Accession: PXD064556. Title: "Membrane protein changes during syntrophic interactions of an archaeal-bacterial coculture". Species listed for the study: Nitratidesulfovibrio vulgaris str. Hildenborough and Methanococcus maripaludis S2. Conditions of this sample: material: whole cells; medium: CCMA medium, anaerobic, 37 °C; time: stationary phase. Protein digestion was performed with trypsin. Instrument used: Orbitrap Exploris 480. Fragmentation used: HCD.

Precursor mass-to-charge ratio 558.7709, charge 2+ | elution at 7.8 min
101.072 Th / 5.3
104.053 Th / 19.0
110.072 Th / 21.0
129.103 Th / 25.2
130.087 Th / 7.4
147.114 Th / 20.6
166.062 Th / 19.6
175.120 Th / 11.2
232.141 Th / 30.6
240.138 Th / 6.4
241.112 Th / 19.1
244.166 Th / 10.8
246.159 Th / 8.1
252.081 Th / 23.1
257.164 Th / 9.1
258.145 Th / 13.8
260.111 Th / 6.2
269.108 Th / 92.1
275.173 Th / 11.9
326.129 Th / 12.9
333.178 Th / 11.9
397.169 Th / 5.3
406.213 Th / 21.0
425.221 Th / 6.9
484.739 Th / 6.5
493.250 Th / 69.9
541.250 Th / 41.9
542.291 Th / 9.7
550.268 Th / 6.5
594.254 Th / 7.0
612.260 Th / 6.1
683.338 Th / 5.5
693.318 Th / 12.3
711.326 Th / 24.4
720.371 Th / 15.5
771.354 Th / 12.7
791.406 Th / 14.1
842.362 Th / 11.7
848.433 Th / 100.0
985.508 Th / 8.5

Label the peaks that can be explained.
147.11 y1 +K
275.17 y2 +Q
406.21 y3 +M
720.37 y7
791.41 y8 +A
848.43 y9 +G
493.25 y10++ +H
269.11 b2 +MH
326.13 b3 +G
397.17 b4 +A
612.26 b7 +GGT
711.33 b8 +V
842.36 b9 +M
129.10 y1-H2O
130.09 y1-NH3
257.16 y2-H2O
258.15 y2-NH3
484.74 y10-NH3++
594.25 b7-H2O
693.32 b8-H2O
241.11 a2
101.07 imm(Q)
104.05 imm(M)
110.07 imm(H)

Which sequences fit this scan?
{"MHGAGGTVMQK": "99%"}

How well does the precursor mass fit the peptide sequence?
+5.1 ppm, based on a calculated m/z of 558.7681.

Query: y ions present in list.
y1, y2, y3, y7, y8, y9 and y10.

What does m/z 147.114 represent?
The ion y1 accounts for m/z 147.114: the last residue (K), charge 1+.